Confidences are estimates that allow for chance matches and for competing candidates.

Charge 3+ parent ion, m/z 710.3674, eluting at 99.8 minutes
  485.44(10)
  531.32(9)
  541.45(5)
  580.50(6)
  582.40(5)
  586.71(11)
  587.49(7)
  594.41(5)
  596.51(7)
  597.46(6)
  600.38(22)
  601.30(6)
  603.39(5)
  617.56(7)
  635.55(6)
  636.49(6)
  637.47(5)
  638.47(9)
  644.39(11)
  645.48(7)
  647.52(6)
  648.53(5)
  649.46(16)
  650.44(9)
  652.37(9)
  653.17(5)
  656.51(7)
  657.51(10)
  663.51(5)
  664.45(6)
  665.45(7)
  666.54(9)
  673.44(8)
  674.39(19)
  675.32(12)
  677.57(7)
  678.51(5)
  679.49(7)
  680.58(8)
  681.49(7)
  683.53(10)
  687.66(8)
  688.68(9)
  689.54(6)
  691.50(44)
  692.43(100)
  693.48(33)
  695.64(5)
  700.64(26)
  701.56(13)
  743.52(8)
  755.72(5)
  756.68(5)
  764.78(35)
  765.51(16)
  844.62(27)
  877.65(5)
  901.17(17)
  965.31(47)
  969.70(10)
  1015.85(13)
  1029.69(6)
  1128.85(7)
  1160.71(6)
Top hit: VTGAIC[Carbamidomethyl]VN[Deamidated]SKEPEVLLENR
Est. probability: 95%
Elemental formula: C90H153N25O32S
Calculated mass: 2128.0834 Da
Precursor mass error: -1.4 ppm
Cleavages seen: 9 of 18
Source protein: Angiopoietin-related protein 2 (ANGPTL2, Q9UKU9)
Precursor neutral mass: 2128.080 Da
Stretches of unproven order: G3-A4, V7-N8, S9-E11, P12-V14, L16-R19
Matched peaks: 965.31 (y17++), 764.78 (y13++), 844.62 (y14++), 901.17 (y15++), 1015.85 (y18++), 644.39 (y5), 683.53 (b7-H2O), 485.44 (y8++), 969.70 (y8), 657.51 (y11++), 531.32 (y4), 673.44 (a7), 1160.71 (b11)

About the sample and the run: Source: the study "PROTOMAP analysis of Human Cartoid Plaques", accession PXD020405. Organism(s): Homo sapiens. Enzymatic digestion was performed using trypsin. MS2 fragmentation method: CID. The fragment scans are low resolution (about ±0.5 m/z).